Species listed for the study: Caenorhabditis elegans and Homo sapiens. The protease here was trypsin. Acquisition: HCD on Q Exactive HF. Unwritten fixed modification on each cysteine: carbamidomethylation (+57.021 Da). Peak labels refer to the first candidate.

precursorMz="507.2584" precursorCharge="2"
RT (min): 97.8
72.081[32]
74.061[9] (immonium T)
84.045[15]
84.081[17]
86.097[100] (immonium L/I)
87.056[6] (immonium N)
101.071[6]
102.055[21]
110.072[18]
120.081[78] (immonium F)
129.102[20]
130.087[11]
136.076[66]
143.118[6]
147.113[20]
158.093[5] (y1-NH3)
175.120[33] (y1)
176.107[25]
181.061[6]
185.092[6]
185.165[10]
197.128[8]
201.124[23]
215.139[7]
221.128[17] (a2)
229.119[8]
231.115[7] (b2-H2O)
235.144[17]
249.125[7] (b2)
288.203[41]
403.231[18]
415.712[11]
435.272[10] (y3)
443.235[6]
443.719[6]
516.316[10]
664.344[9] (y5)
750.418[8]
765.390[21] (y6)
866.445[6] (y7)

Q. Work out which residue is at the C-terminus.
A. R, that is, arginine.

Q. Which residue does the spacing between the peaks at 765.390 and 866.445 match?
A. It works out to 101.055, which fits threonine (T) (residue mass 101.048).

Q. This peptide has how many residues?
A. A total of 8 residues.

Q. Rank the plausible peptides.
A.
1. FTTNDLFR [99%]

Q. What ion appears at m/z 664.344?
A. The signal at m/z 664.344 corresponds to y5, namely the last 5 residues (NDLFR), charge 1+.